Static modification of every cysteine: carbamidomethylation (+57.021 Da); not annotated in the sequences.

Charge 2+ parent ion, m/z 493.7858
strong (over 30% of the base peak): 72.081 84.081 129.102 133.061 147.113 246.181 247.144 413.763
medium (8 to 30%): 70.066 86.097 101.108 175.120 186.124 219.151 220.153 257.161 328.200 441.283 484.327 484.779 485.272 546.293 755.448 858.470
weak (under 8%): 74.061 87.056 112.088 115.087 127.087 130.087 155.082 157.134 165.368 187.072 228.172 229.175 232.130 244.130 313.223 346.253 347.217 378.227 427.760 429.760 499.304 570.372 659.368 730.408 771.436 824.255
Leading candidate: AGKALKDAVN, 0.99
Modifications: none; Precursor mass error: +1.4 ppm; Intensity explained: 41%; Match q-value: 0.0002; Protein match: DNA-binding protein HU-beta (hupB, P05384); Protein positions: 81-90; Organism: Pseudomonas aeruginosa; Precursor neutral mass: 985.557 Da
Labelled peaks:
72.081: immonium V
84.081: immonium K-NH3
86.097: immonium L/I
87.056: immonium N
101.108: immonium K
133.061: y1
232.130: y2
257.161: b3
313.223: int KAL
328.200: b4
378.227: b8++
427.760: b9++
429.760: y8++
441.283: b5
484.779: precursor-H2O++
485.272: precursor-NH3++
546.293: y5
659.368: y6
730.408: y7
755.448: b8

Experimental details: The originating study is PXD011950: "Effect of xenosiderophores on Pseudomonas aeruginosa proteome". organism=Pseudomonas aeruginosa PAO1. Conditions of this sample: strain: PAO1; material: cell lysate; medium: iron-starvation medium. The peptides result from digestion with trypsin. Run on Q Exactive.